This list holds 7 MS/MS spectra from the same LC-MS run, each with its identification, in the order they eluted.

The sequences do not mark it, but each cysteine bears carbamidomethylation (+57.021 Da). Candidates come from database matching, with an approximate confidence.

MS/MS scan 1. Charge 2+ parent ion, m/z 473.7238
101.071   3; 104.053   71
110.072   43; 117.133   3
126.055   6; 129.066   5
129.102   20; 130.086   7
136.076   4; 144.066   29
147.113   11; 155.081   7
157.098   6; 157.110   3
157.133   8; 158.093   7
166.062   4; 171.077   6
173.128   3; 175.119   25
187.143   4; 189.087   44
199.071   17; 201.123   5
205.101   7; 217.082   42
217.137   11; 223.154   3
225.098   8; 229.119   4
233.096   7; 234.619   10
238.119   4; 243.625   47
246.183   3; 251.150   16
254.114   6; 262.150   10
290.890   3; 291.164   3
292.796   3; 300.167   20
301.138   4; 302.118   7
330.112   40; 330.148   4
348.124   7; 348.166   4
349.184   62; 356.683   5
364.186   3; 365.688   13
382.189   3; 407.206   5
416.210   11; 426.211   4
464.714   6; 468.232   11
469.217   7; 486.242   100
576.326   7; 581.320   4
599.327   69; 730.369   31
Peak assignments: 175.12 [y_1 +R]; 262.15 [y_2 +S]; 349.18 [y_3 +S]; 486.24 [y_4 +H]; 243.63 [y_4(2+)]; 599.33 [y_5 +L]; 300.17 [y_5(2+)]; 730.37 [y_6 +M]; 365.69 [y_6(2+)]; 416.21 [y_7(2+) +T]; 217.08 [b_2 +DT]; 348.12 [b_3 +M]; 157.11 [y_1-H2O]; 158.09 [y_1-NH3]; 468.23 [y_4-H2O]; 469.22 [y_4-NH3]; 234.62 [y_4-H2O(2+)]; 581.32 [y_5-H2O]; 291.16 [y_5-H2O(2+)]; 356.68 [y_6-H2O(2+)]; 407.21 [y_7-H2O(2+)]; 199.07 [b_2-H2O]; 330.11 [b_3-H2O]; 189.09 [a_2]; 205.10 [TM-CO internal]; 223.15 [LH-CO internal]; 225.10 [HS internal]; 233.10 [TM internal]; 251.15 [LH internal]; 382.19 [MLH internal]; 104.05 [immonium M]; 110.07 [immonium H]
Peptide call: DTMLHSSR
Reliability: near certain
Molecular formula: C37H63N13O14S; Calculated monoisotopic mass: 945.4338 Da; From protein: Complement C5 isoform X1 (c5, A0A1S3PRG9); Residues: 1408-1415

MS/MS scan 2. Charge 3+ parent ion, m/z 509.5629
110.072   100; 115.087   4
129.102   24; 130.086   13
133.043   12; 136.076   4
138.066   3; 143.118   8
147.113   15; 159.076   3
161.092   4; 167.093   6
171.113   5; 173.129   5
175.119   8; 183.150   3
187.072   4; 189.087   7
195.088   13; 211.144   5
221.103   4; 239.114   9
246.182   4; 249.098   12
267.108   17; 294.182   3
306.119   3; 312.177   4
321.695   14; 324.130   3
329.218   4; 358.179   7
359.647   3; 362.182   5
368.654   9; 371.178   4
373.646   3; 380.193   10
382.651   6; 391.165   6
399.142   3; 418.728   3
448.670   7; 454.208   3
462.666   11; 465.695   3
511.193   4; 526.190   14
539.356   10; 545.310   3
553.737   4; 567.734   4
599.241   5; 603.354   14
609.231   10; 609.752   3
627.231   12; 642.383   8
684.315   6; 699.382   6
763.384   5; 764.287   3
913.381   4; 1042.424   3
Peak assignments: 147.11 [y_1 +K]; 246.18 [y_2 +V]; 603.35 [y_5 +PLM(ox)]; 763.38 [y_6 +C]; 195.09 [b_2 +HG]; 324.13 [b_3 +E]; 526.19 [b_5 +SD]; 627.23 [b_6 +T]; 382.65 [b_7(2+) +H]; 462.67 [b_8(2+) +C]; 511.19 [b_9(2+) +P]; 567.73 [b_10(2+) +L]; 129.10 [y_1-H2O]; 130.09 [y_1-NH3]; 329.22 [y_3-CH4SO]; 539.36 [y_5-CH4SO]; 699.38 [y_6-CH4SO]; 306.12 [b_3-H2O]; 609.23 [b_6-H2O]; 373.65 [b_7-H2O(2+)]; 167.09 [a_2]; 599.24 [a_6]; 159.08 [GE-CO internal]; 183.15 [PL-CO internal]; 187.07 [GE internal]; 211.14 [PL internal]; 221.10 [TH-H2O internal]; 239.11 [TH internal]; 358.18 [PLM(ox) internal]; 371.18 [CPL internal]; 399.14 [THC internal]; 110.07 [immonium H]; 133.04 [immonium C(cam)]
Peptide call: HGESDTHCPLM(ox)VK
Reliability: near certain
Molecular formula: C62H99N19O22S2; Calculated monoisotopic mass: 1525.6653 Da; From protein: Transthyretin (ttr, A0A1S3KJI0); Residues: 25-37

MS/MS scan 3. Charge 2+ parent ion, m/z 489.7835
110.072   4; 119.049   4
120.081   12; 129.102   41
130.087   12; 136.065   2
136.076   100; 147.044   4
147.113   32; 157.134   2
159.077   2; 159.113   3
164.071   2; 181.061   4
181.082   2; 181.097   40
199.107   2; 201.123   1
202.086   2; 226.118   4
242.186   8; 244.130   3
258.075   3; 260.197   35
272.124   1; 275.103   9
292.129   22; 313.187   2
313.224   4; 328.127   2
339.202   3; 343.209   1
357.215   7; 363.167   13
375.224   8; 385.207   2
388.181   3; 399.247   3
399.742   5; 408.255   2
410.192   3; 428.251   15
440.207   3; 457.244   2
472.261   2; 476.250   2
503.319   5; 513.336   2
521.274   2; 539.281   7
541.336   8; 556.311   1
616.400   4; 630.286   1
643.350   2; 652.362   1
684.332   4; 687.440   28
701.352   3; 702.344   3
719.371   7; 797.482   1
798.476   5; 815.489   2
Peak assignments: 147.11 [y_1 +K]; 260.20 [y_2 +I]; 375.22 [y_3 +D]; 503.32 [y_4 +K]; 616.40 [y_5 +L]; 687.44 [y_6 +A]; 408.26 [y_7(2+) +Q]; 292.13 [b_2 +YQ]; 363.17 [b_3 +A]; 476.25 [b_4 +L]; 719.37 [b_6 +KD]; 129.10 [y_1-H2O]; 130.09 [y_1-NH3]; 242.19 [y_2-H2O]; 357.22 [y_3-H2O]; 797.48 [y_7-H2O]; 798.48 [y_7-NH3]; 399.25 [y_7-H2O(2+)]; 399.74 [y_7-NH3(2+)]; 275.10 [b_2-NH3]; 702.34 [b_6-NH3]; 244.13 [KD internal]; 313.19 [QAL internal]; 313.22 [ALK internal]; 428.25 [ALKD internal]; 136.08 [immonium Y]
Peptide call: YQALKDIK
Reliability: near certain
Molecular formula: C45H75N11O13; Calculated monoisotopic mass: 977.5546 Da; From protein: LOW QUALITY PROTEIN: complement C3 (LOC106586139, A0A1S3PMF1); Residues: 82-89

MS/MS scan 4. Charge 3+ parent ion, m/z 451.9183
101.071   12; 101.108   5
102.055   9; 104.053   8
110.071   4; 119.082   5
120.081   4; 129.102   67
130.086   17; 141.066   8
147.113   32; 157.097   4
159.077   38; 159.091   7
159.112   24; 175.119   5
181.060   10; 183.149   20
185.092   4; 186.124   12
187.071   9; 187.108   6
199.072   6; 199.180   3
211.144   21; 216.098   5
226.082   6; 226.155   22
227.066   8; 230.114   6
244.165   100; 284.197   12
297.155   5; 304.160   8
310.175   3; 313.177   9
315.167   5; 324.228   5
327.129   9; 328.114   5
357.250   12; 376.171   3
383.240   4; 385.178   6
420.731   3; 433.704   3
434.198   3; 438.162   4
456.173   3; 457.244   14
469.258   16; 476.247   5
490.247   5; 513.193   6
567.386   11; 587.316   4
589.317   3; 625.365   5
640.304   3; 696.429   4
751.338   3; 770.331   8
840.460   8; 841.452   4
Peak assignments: 147.11 [y_1 +K]; 244.17 [y_2 +P]; 357.25 [y_3 +I]; 567.39 [y_5 +PI]; 284.20 [y_5(2+)]; 696.43 [y_6 +E]; 129.10 [y_1-H2O]; 130.09 [y_1-NH3]; 226.16 [y_2-H2O]; 226.08 [b_2-H2O]; 227.07 [b_2-NH3]; 327.13 [b_3-H2O]; 328.11 [b_3-NH3]; 456.17 [b_4-NH3]; 513.19 [b_5-NH3]; 640.30 [b_6-H2O]; 770.33 [b_7-NH3]; 385.18 [b_7-H2O(2+)]; 433.70 [b_8-H2O(2+)]; 434.20 [b_8-NH3(2+)]; 490.25 [b_9-H2O(2+)]; 101.07 [a_1]; 216.10 [a_2]; 297.16 [GKE-H2O internal]; 315.17 [GKE internal]; 324.23 [PII internal]; 101.11 [immonium K]; 102.06 [immonium E]
Peptide call: QDTQGKEPIIPK
Reliability: very likely
Molecular formula: C59H100N16O20; Calculated monoisotopic mass: 1352.7300 Da; From protein: Haptoglobin-like (LOC106598822, A0A1S3R0A6); Residues: 97-108

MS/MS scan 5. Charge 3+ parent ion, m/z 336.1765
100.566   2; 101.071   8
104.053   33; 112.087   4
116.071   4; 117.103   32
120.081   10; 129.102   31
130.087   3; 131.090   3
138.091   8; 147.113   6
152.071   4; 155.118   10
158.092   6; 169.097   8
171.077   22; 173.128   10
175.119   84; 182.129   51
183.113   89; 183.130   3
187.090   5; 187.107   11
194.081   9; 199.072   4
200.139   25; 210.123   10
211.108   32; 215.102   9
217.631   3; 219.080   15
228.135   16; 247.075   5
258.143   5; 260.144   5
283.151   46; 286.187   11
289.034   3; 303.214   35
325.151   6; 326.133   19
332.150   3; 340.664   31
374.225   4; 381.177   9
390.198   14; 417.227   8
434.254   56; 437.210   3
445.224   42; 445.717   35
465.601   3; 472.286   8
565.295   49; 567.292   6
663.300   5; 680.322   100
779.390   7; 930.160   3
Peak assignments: 175.12 [y_1 +R]; 303.21 [y_2 +K]; 434.25 [y_3 +M]; 217.63 [y_3(2+)]; 565.30 [y_4 +M]; 283.15 [y_4(2+)]; 680.32 [y_5 +D]; 340.66 [y_5(2+)]; 779.39 [y_6 +V]; 390.20 [y_6(2+)]; 228.14 [b_2 +VQ]; 158.09 [y_1-NH3]; 286.19 [y_2-NH3]; 417.23 [y_3-NH3]; 663.30 [y_5-NH3]; 332.15 [y_5-NH3(2+)]; 445.22 [y_7-H2O(2+)]; 445.72 [y_7-NH3(2+)]; 210.12 [b_2-H2O]; 211.11 [b_2-NH3]; 200.14 [a_2]; 187.11 [VD-CO internal]; 215.10 [VD internal]; 219.08 [DM-CO internal]; 247.08 [DM internal]; 260.14 [MK internal]; 101.07 [immonium Q]; 104.05 [immonium M]; 112.09 [immonium R-NH3]
Peptide call: VQVDMMKR
Reliability: near certain
Molecular formula: C41H75N13O12S2; Calculated monoisotopic mass: 1005.5100 Da; From protein: Alpha-1-antitrypsin homolog (LOC106608112, A0A1S3SAE4); Residues: 248-255

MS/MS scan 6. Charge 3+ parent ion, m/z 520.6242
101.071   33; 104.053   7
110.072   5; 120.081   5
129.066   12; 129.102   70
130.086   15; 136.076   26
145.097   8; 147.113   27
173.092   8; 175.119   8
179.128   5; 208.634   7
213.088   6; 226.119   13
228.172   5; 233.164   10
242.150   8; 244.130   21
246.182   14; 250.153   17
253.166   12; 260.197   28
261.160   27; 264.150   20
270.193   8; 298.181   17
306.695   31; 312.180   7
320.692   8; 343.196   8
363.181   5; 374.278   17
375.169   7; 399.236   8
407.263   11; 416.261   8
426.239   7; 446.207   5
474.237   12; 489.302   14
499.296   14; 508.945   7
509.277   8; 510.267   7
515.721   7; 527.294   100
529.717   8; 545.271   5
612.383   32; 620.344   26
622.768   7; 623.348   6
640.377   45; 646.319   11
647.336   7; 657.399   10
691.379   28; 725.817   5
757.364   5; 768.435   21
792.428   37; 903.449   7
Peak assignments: 147.11 [y_1 +K]; 246.18 [y_2 +V]; 374.28 [y_3 +K]; 489.30 [y_4 +D]; 620.34 [y_5 +M]; 691.38 [y_6 +A]; 792.43 [y_7 +T]; 270.19 [b_2 +IR]; 399.24 [b_3 +E]; 527.29 [b_4 +Q]; 264.15 [b_4(2+)]; 640.38 [b_5 +L]; 320.69 [b_5(2+)]; 768.44 [b_6 +Q]; 129.10 [y_1-H2O]; 130.09 [y_1-NH3]; 228.17 [y_2-H2O]; 179.13 [y_3-NH3(2+)]; 253.17 [b_2-NH3]; 509.28 [b_4-H2O]; 510.27 [b_4-NH3]; 623.35 [b_5-NH3]; 312.18 [b_5-NH3(2+)]; 426.24 [b_7-H2O(2+)]; 499.30 [a_4]; 612.38 [a_5]; 145.10 [TA-CO internal]; 173.09 [TA internal]; 242.15 [QL internal]; 244.13 [DK internal]; 343.20 [LQT internal]; 375.17 [MDK internal]; 446.21 [AMDK internal]; 474.24 [MDKV internal]; 101.07 [immonium Q]; 104.05 [immonium M]
Peptide call: IREQLQTAMDKVK
Reliability: near certain
Molecular formula: C66H118N20O21S; Calculated monoisotopic mass: 1558.8501 Da

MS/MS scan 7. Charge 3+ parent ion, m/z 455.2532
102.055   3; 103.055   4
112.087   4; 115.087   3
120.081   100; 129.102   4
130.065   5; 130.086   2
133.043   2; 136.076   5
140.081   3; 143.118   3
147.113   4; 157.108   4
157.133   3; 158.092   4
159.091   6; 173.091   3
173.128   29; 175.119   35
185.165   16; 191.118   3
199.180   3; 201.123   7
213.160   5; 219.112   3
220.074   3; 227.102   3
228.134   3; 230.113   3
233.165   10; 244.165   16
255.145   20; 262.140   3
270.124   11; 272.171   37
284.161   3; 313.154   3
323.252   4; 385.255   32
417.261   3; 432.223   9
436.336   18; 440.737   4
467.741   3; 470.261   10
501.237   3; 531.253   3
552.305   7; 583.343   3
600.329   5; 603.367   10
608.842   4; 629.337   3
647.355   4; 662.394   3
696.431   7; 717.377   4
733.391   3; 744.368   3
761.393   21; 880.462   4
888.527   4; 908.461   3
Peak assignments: 175.12 [y_1 +R]; 272.17 [y_2 +P]; 385.26 [y_3 +L]; 603.37 [y_5 +FA]; 552.31 [y_9(2+)]; 608.84 [y_10(2+) +L]; 417.26 [b_3 +FLR]; 647.36 [b_5 +ET]; 761.39 [b_6 +N]; 908.46 [b_7 +F]; 157.11 [y_1-H2O]; 158.09 [y_1-NH3]; 255.15 [y_2-NH3]; 600.33 [y_10-NH3(2+)]; 629.34 [b_5-H2O]; 744.37 [b_6-NH3]; 233.17 [a_2]; 880.46 [a_7]; 191.12 [FA-CO internal]; 219.11 [FA internal]; 102.06 [immonium E]; 112.09 [immonium R-NH3]; 120.08 [immonium F]
Peptide call: FLRETNFALPR
Reliability: near certain
Molecular formula: C63H98N18O16; Calculated monoisotopic mass: 1362.7408 Da; From protein: Apolipoprotein B-100 (apoba, A0A1S3SQ44); Residues: 4132-4142

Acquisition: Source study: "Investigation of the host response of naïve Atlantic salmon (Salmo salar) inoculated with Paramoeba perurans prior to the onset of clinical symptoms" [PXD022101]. The sample was sourced from Salmo salar. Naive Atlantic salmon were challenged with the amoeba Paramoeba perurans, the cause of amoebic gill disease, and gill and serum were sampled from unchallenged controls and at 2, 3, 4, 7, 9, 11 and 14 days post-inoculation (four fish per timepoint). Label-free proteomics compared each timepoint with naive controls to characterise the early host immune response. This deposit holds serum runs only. Recorded for this sample: material: blood serum. For digestion, trypsin was used. Setup: Q Exactive, HCD.